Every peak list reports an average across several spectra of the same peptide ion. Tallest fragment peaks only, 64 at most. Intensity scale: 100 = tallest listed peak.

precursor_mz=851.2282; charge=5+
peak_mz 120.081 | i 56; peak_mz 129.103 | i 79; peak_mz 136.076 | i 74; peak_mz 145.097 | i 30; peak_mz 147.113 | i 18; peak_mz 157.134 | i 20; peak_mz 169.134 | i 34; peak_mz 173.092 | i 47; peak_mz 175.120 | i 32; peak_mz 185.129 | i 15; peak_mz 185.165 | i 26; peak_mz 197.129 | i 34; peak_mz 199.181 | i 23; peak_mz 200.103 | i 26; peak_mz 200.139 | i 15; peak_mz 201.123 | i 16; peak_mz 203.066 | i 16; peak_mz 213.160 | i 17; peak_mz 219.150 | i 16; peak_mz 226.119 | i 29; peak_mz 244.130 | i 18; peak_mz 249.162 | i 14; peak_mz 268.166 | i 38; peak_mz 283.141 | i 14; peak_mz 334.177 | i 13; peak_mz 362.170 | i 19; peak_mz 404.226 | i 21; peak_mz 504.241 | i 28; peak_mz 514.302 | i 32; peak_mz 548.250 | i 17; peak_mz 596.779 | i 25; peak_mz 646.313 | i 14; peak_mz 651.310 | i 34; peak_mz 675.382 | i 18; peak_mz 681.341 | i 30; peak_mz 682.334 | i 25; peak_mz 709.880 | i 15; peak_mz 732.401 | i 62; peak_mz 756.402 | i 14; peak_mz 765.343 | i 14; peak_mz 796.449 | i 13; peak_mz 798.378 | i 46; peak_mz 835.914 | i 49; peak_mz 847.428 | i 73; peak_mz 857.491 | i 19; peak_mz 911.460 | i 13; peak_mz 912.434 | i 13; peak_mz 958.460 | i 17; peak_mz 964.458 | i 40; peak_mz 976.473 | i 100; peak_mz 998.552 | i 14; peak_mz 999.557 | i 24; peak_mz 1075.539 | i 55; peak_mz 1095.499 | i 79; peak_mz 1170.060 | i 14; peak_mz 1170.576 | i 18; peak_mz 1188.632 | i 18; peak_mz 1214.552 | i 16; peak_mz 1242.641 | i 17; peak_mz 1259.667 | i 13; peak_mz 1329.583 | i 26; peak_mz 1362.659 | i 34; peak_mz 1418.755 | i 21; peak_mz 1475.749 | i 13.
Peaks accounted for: y1 +K (147.113), y5 (504.241), y6 +F (651.310), y7 +F (798.378), y8 +I (911.460), y11 +GDM (1214.552), y12 +D (1329.583), y1-H2O (129.103), y2-NH3 (244.130), imm F (120.081)
Best match: LEGIN(deam)SPVAKFLNAEIIEDILDRTAAQDGDMIFFGADNK
Assignment confidence: 0.30
Competing matches: LEGINSPVAKFLN(deam)AEIIEDILDRTAAQDGDMIFFGADNK (0.30); something else (0.40)

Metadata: Organism of origin: Escherichia coli. Fragmentation was carried out by HCD.